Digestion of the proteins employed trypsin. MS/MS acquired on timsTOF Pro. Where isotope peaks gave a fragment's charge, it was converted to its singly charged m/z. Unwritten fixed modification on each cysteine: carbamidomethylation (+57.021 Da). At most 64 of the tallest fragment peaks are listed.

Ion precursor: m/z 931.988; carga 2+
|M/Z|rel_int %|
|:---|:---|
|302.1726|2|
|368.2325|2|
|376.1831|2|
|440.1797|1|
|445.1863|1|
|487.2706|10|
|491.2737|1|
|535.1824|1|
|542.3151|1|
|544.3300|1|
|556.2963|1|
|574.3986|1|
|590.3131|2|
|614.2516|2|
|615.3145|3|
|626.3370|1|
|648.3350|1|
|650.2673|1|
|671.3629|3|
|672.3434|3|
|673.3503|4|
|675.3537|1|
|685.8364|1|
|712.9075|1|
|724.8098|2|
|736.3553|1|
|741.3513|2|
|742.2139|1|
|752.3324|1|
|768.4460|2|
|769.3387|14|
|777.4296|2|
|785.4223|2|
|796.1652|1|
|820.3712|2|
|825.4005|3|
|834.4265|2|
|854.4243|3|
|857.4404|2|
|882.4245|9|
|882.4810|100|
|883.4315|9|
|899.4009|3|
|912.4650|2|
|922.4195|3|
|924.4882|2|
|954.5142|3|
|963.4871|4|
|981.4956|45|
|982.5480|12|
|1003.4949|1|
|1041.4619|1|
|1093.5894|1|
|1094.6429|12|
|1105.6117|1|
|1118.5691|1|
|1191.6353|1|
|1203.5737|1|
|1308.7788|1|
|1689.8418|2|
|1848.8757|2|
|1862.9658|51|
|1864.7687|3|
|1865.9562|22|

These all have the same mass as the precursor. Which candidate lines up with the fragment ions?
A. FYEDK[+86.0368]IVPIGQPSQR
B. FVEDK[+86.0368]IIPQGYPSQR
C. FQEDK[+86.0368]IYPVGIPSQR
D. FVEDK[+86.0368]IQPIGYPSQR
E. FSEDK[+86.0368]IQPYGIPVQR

A, i.e. FYEDK[+86.0368]IVPIGQPSQR. Matched ions (b and y): 13 for A, 2 for B, 1 for C, 2 for D and 0 for E.

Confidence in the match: very likely, 90%
Interpreted peaks: 487.2706 (y4), 615.3145 (y5), 672.3434 (y6), 785.4223 (y7), 882.4810 (y8), 491.2737 (y9 2+), 1094.6429 (y10), 1308.7788 (y11), 440.1797 (b3), 769.3387 (b5), 882.4245 (b6), 981.4956 (b7), 1191.6353 (b9), 963.4871 (b7-H2O), 741.3513 (a5), 1862.9658 (precursor), 542.3151 (internal-DK[+86.0368]IV), 883.4315 (b6 isotope)